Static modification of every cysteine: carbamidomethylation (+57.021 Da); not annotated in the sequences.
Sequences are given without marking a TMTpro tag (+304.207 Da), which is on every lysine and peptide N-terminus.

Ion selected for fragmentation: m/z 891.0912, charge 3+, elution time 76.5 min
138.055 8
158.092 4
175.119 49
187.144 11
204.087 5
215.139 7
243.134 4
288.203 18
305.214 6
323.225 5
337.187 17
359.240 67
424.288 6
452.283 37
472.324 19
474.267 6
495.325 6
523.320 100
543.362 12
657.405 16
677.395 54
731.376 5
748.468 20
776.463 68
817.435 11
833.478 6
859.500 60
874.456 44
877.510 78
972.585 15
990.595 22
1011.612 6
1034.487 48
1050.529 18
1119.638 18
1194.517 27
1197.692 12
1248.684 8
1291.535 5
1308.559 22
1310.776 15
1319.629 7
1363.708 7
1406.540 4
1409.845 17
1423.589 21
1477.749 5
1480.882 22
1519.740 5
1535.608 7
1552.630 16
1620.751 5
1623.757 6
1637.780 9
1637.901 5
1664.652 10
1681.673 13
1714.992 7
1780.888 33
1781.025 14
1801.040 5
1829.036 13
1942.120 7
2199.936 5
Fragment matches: 158.092 (y1-NH3), 175.119 (y1), 187.144 (internal TI-CO), 215.139 (internal TI), 243.134 (internal IE), 288.203 (y2), 305.214 (whole tag), 359.240 (y3), 424.288 (a1), 452.283 (b1), 472.324 (y4), 495.325 (a2), 523.320 (b2), 543.362 (y5), 657.405 (y6), 677.395 (b4), 748.468 (a5), 776.463 (b5), 817.435 (y7), 859.500 (b6-H2O), 874.456 (y8), 877.510 (b6), 972.585 (b7-H2O), 990.595 (b7), 1034.487 (y9), 1119.638 (b8), 1194.517 (y10), 1248.684 (b9), 1291.535 (y11-NH3), 1308.559 (y11), 1363.708 (b10), 1423.589 (y12), 1477.749 (b11), 1535.608 (y13-NH3), 1552.630 (y13), 1620.751 (b12-NH3), 1637.780 (b12), 1664.652 (y14-NH3), 1681.673 (y14), 2199.936 (b17)
Candidate: FAPGVTIEEDNCCGCNAIAIR - 0.99
Modifications: only the fixed ones
Molecular formula: C105[13C]7H180N30[15N]2O37S3
Explained intensity: 80%
Protein: Diacylglycerol lipase-alpha (Dagla, Q5YLM1)
Protein's organism: Rattus norvegicus
Residues whose order the peaks leave open: P3-G4

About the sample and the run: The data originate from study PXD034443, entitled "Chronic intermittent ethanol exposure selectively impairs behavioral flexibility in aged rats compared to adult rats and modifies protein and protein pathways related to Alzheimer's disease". The sample was sourced from Rattus norvegicus. Sample details: material: hippocampus; time: aged (70 weeks old at start); tmt mix: ethanol gavage and water gavage rats; fraction: 22. Enzyme: trypsin. Mass spectrometer: Q Exactive HF.